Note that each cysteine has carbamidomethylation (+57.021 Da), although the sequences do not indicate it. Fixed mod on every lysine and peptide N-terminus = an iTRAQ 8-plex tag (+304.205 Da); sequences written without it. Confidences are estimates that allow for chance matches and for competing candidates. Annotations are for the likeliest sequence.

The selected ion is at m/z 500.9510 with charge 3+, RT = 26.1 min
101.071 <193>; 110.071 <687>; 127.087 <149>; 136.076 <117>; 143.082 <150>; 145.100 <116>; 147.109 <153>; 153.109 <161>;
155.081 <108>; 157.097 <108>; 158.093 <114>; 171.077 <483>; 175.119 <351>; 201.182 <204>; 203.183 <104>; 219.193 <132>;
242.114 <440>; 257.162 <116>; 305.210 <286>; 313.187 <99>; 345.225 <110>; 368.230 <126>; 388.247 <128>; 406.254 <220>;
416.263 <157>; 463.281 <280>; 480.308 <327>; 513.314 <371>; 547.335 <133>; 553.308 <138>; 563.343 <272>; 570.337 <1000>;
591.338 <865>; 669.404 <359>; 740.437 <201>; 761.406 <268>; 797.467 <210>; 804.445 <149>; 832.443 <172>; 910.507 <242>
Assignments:
175.119	y1 +R
345.225	y3 +GI
416.263	y4 +A
513.314	y5 +P
257.162	y5^2
570.337	y6 +G
669.404	y7 +V
740.437	y8 +A
797.467	y9 +G
910.507	y10 +P[Oxidation]
406.254	b1 +T
463.281	b2 +G
591.338	b3 +Q
761.406	b5 +P[Oxidation]G
832.443	b6 +A
158.093	y1-NH3
553.308	y6-NH3
563.343	a3
127.087	internal GP-CO
143.082	internal P[Oxidation]G-CO
155.081	internal GP
157.097	internal VG
171.077	internal P[Oxidation]G
242.114	internal QP[Oxidation]
101.071	imm(Q)
305.210	whole tag
Best match: TGQP[Oxidation]GAVGPAGIR
ID confidence: good, 90%
Theoretical neutral mass: 1499.8363 Da; Precursor mass error: -3.4 ppm; Intensity explained: 74%; Cleavages seen: 11 of 12; Order taken from the database: G11-I12

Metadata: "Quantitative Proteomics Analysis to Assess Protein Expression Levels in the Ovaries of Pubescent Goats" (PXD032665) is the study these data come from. The specimen is from Capra hircus. Enzyme: trypsin. Acquisition instrument: Q Exactive HF.